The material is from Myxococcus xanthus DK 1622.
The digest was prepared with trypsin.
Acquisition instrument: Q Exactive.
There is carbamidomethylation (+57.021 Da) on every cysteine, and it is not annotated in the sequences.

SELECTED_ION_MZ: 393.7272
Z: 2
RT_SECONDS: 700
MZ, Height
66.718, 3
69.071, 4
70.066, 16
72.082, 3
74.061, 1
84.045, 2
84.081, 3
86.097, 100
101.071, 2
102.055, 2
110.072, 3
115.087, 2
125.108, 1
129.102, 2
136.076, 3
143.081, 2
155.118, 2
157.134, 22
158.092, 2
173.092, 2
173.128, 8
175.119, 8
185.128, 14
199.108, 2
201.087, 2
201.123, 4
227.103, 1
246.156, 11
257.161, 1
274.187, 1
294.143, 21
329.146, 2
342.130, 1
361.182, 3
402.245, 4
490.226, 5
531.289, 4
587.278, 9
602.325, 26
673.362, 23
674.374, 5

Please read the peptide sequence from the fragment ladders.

Precursor: m/z 393.7272; charge: 2+; neutral mass: 785.440 Da.

y-ion ladder, read starting at the C-terminus, from H2O plus a proton (19.018):
y1 175.119: +156.101 = R
y2 274.187: +99.068 = V
y3 402.245: +128.058 = Q
y4 531.289: +129.044 = E
y5 602.325: +71.036 = A
y6 673.362: +71.037 = A
The gap from the last y ion to the whole peptide (MH+) is 113.09, which corresponds to L/I

Sequence matched: IAAEQVR (theoretical mass 785.440 Da). Note that the steps do not separate L from I.

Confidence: 99%
Fragment assignments: [(175.119, "y1"), (274.187, "y2"), (402.245, "y3"), (531.289, "y4"), (602.325, "y5"), (673.362, "y6"), (185.128, "b2"), (158.092, "y1-NH3"), (257.161, "y2-NH3"), (157.134, "a2"), (115.087, "int(AA-CO)"), (143.081, "int(AA)"), (173.092, "int(AE-CO)"), (201.087, "int(AE)"), (329.146, "int(AEQ)"), (72.082, "immonium V"), (84.045, "immonium E-H2O"), (86.097, "immonium L/I"), (101.071, "immonium Q"), (102.055, "immonium E")]